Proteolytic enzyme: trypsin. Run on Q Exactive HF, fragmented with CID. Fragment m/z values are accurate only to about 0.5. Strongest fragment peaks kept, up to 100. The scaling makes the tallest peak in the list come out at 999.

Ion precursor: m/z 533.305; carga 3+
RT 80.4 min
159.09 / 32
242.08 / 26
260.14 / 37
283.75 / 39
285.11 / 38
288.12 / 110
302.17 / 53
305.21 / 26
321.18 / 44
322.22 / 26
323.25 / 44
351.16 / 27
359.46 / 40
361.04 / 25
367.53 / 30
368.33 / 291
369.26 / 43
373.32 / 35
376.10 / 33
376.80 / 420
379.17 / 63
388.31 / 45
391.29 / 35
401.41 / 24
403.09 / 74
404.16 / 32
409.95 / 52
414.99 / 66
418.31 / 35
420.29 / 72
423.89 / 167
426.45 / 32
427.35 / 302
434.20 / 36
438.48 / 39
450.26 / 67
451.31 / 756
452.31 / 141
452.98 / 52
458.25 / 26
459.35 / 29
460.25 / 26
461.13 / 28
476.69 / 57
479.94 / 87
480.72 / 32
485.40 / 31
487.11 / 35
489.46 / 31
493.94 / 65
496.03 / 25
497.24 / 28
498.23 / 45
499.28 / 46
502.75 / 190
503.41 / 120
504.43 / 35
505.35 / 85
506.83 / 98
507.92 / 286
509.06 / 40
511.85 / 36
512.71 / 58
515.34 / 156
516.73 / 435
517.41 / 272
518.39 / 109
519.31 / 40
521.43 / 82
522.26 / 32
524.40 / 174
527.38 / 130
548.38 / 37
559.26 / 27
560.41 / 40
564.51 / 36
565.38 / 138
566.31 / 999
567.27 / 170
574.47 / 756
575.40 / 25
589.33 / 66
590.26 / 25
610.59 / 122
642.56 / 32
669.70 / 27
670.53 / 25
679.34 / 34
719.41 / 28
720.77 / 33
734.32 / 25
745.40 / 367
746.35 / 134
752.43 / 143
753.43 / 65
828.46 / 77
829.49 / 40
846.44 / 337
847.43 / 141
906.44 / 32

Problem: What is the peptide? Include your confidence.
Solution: LQHPLGVTWDK[TMTpro] [near certain]

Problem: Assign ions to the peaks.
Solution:
y1	451.31
y2	566.31
y3	752.43
y3(2+)	376.80
y4(2+)	427.35
y6(2+)	505.35
y8(2+)	610.59
b2	242.08
b3	379.17
b5	589.33
b7	745.40
b8	846.44
b8(2+)	423.89
b9(2+)	516.73
b10(2+)	574.47
b4-18	458.25
b9-18(2+)	507.92
b10-18(2+)	565.38
a3	351.16
precursor-18(3+)	527.38
Imm-W	159.09
y1 13C	452.31
y2 13C	567.27
b5 13C	590.26
b7 13C	746.35
y3 13C	753.43
b8 13C	847.43

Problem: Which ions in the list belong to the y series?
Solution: y1, y2, y3, y4, y6 and y8.

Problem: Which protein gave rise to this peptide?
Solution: NHL repeat-containing protein 2 (NHLRC2, Q8NBF2), residues 474 to 484.

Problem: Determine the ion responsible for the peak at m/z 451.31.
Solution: That peak, m/z 451.31, is y1: the last residue (K), charge 1+.

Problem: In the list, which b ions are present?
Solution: b2, b3, b5, b7, b8, b9 and b10.